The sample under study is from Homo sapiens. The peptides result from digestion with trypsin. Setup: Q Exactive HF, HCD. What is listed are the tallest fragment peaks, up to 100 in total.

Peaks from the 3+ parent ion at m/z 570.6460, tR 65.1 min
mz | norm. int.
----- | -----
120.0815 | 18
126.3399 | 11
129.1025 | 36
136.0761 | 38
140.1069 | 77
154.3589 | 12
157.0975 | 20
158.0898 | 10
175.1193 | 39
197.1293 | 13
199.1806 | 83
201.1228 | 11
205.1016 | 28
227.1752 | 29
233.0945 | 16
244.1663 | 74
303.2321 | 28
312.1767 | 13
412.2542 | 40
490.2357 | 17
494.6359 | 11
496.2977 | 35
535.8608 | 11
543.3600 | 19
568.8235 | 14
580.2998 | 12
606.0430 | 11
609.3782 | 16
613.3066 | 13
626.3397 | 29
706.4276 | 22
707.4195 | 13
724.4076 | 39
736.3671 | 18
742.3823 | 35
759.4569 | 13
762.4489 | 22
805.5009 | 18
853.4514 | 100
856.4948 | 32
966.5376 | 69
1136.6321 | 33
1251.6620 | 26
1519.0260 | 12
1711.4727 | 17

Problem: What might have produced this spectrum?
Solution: ILTMDGLIEDIK[+56.0262]HR (confidence 90%)

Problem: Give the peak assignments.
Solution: 175.1193 = y1 +R, 312.1767 = y2 +H, 496.2977 = y3 +K[+56.0262], 609.3782 = y4 +I, 724.4076 = y5 +D, 853.4514 = y6 +E, 966.5376 = y7 +I, 1136.6321 = y9 +GL, 568.8235 = y9^2+, 1251.6620 = y10 +D, 626.3397 = y10^2+, 742.3823 = y12^2+ +TM, 227.1752 = b2 +IL, 158.0898 = y1-NH3, 613.3066 = b6-H2O, 199.1806 = a2, 205.1016 = int. TM-CO, 233.0945 = int. TM